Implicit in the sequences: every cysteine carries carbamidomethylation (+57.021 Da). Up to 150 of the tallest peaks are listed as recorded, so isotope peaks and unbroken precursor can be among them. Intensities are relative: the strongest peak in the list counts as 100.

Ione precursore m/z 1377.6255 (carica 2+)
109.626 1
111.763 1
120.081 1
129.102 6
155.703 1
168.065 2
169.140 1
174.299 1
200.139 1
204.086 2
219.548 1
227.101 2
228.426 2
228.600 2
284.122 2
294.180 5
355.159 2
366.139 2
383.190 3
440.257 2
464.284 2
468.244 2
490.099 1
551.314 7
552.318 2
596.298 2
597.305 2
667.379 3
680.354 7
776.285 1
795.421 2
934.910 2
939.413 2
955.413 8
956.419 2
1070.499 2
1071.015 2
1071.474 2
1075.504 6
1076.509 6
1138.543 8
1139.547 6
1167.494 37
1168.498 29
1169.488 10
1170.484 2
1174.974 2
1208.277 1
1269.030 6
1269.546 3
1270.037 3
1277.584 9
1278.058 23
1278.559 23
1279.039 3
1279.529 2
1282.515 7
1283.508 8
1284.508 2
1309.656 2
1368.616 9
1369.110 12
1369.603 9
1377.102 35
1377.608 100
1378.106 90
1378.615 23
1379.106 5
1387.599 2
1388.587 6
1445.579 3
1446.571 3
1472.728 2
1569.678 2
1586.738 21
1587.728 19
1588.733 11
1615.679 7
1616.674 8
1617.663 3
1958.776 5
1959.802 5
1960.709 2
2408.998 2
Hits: {"AKPEGALQNNDGLYDPDCDESGLFK at M+1": "90%"}
Chemical formula: C117H177N31O44S; Calculated monoisotopic mass: 2752.2286 Da; Bond coverage: 12 of 24
Labelled peaks:
120.081,imm(F)
129.102,y1-18
200.139,b2
227.101,int PE
284.122,int PEG
294.180,y2
355.159,int PEGA
464.284,y4
468.244,int PEGAL
551.314,y5
552.318,y5 isotope
596.298,int PEGALQ
597.305,int PEGALQ isotope
667.379,b7
680.354,y6
795.421,b8
955.413,y8
956.419,y8 isotope
1138.543,b11
1139.547,b11 isotope
1167.494,y10
1168.498,y10 isotope
1269.030,y23-17^2
1282.515,y11
1283.508,y11 isotope
1284.508,y11 2nd isotope
1368.616,precursor-17^2
1369.110,precursor-17^2 isotope
1369.603,precursor-17^2 2nd isotope
1445.579,y12
1446.571,y12 isotope
1586.738,b15
1587.728,b15 isotope
1588.733,b15 2nd isotope
1615.679,y14
1616.674,y14 isotope
1617.663,y14 2nd isotope
1958.776,y17

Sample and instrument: The specimen is from Homo sapiens. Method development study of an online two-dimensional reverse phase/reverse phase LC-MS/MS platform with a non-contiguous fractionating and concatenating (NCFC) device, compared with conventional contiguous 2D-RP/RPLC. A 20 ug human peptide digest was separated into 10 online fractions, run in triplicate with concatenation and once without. Sample details: fraction: 09. Proteins were proteolysed with trypsin. Peptides were fragmented with HCD.